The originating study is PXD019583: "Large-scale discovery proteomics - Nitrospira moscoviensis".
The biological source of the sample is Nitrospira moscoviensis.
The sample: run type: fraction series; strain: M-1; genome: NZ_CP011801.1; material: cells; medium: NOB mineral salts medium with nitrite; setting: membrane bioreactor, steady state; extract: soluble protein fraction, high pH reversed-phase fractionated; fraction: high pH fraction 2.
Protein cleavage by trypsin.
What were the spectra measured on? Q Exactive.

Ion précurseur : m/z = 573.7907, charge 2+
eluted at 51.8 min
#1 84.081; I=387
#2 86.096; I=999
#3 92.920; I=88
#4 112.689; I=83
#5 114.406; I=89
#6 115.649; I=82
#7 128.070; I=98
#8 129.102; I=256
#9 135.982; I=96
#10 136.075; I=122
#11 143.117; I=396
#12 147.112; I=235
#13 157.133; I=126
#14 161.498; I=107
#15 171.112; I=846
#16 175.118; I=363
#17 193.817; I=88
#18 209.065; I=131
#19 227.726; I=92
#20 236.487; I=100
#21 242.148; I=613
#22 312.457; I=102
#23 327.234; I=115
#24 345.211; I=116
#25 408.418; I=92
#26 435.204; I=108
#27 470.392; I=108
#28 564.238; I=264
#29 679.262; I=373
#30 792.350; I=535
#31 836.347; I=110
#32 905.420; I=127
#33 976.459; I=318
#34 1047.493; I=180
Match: VAALIDEMER, probability 99%
Elemental formula: C48H83N13O17S; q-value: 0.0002; Source protein: Uncharacterized protein (NITMOv2_3826, A0A0K2GGX9); Protein positions: 420-429; Organism: Nitrospira moscoviensis; Measured neutral mass: 1145.567 Da; Order not fixed by the main ion series: M8-E9
Interpreted peaks: Imm-L/I at 86.096, a2 at 143.117, b2 at 171.112, y1 at 175.118, b3 at 242.148, y3 at 435.204, y4 at 564.238, y5 at 679.262, y6 at 792.350, y7 at 905.420, y8 at 976.459, y9 at 1047.493